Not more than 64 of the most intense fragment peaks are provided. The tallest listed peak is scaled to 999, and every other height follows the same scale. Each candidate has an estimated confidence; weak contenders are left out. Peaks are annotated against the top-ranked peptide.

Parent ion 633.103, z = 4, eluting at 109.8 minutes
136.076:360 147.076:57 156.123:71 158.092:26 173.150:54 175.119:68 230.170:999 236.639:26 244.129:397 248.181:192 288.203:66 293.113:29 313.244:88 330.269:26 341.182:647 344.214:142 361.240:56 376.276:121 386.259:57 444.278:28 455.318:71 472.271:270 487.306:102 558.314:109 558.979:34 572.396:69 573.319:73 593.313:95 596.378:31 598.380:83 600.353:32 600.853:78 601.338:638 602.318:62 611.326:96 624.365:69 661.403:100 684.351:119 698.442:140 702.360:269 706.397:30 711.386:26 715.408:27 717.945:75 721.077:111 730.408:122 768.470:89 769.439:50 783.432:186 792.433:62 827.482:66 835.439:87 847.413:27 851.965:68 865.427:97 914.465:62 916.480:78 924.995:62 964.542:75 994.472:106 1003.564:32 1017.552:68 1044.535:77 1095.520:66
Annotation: {"whole tag": 230.17, "y3": 341.18, "y2": 244.13, "Y immonium": 136.08, "b2": 472.27, "b4": 702.36, "b9²⁺": 783.43, "b1": 344.21, "y4": 698.44, "b12³⁺": 730.41, "b4-H2O": 684.35, "b6": 994.47, "EK[TMT6plex] internal": 487.31, "y7²⁺": 661.40, "b5": 865.43, "b11³⁺": 611.33, "y9²⁺": 768.47, "b11²⁺": 916.48, "y6": 964.54, "y8²⁺": 717.95, "a3": 573.32, "K[TMT6plex]P internal": 455.32, "K[TMT6plex]HE internal": 624.37, "TLK[TMT6plex] internal": 572.40, "b10²⁺": 851.97, "y5": 827.48, "b7": 1095.52, "y1": 147.08, "YE internal": 293.11, "a2": 444.28, "b5-H2O": 847.41}
Best candidate: [TMT6plex]-NQETYETLK[TMT6plex]HEK[TMT6plex]PPQ
Confidence: 99%
Calculated mass: 2528.3843 Da | Intensity explained: 65% | Organism: Homo sapiens | Stretches of unproven order: E3-T4

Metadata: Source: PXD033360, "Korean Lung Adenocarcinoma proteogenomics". Origin (species): Homo sapiens. Conditions of this sample: material: lung tissue; clinical group: never-smoker lung adenocarcinoma without EGFR or ALK alteration; extract: tryptic peptides, high-pH reversed-phase fraction, global proteome; fraction: 11. Cleaved with trypsin. Note that the data were acquired on Q Exactive with HCD fragmentation.